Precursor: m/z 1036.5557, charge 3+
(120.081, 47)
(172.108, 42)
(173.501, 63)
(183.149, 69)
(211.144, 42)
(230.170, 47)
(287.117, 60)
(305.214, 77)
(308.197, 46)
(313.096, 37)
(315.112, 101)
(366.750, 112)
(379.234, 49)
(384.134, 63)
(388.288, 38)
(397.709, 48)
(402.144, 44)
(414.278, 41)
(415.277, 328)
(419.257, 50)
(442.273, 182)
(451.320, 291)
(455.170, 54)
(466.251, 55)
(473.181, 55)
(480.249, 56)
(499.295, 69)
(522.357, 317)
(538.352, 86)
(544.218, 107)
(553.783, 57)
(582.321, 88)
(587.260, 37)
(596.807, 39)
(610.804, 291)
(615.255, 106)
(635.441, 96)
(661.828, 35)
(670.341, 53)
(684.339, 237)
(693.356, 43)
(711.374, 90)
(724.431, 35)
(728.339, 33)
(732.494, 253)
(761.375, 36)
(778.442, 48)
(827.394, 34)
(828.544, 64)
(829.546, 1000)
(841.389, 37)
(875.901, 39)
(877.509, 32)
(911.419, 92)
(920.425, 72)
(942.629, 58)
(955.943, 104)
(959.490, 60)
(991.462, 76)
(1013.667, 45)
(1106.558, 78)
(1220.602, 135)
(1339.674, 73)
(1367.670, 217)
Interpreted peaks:
* 451.32 = y1+ +K[+304.2071]
* 522.36 = y2+ +A
* 635.44 = y3+ +I
* 732.49 = y4+ +P
* 366.75 = y4++
* 829.55 = y5+ +P
* 415.28 = y5++
* 942.63 = y6+ +L
* 1013.67 = y7+ +A
* 442.27 = b1+ +[+304.2071]-H
* 499.30 = b2+ +G
* 711.37 = b4+ +PD
* 959.49 = b6+ +TF
* 480.25 = b6++
* 1106.56 = b7+ +F
* 553.78 = b7++
* 1220.60 = b8+ +N
* 610.80 = b8++
* 1367.67 = b9+ +F
* 684.34 = b9++
* 761.38 = b11++ +PG
* 841.39 = b12++ +C[+57.0215]
* 920.43 = b14++ +SA
* 955.94 = b15++ +A
* 991.46 = b16++ +A
* 397.71 = b5-H2O++
* 875.90 = b13-H2O++
* 911.42 = b14-H2O++
* 414.28 = a1+
* 1339.67 = a9+
* 183.15 = int. LP-CO
* 211.14 = int. LP
* 308.20 = int. LPP
* 315.11 = int. PGC[+57.0215]
* 379.23 = int. ALPP
* 402.14 = int. PGC[+57.0215]S
* 473.18 = int. PGC[+57.0215]SA
* 544.22 = int. PGC[+57.0215]SAA
* 120.08 = imm. F
* 305.21 = intact tag
Possible sequences:
1) [+304.2071]-HGPDTFFNFPGC[+57.0215]SAAAIALPPIAK[+304.2071] (almost certain)
Modified residues: a TMTpro tag on the N-terminus, carbamidomethylation on C12 and a TMTpro tag on K24; Calculated mass: 3106.6559 Da; Precursor error: -3.4 ppm; Share of listed intensity explained: 81%; Source protein: Neurobeachin (Nbea, A0A8I6AP41); Protein positions: 219-242; Protein's organism: Rattus norvegicus; Measured neutral mass: 3106.645 Da; Residues the ladder does not order: P3-D4, T5-F6, P10-G11, S13-A14

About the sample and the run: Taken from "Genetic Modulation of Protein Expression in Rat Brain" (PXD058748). Species: Rattus norvegicus. Recorded for this sample: material: whole brain. Proteins were digested with trypsin. The measurements used Orbitrap Fusion as the mass spectrometer and HCD for fragmentation.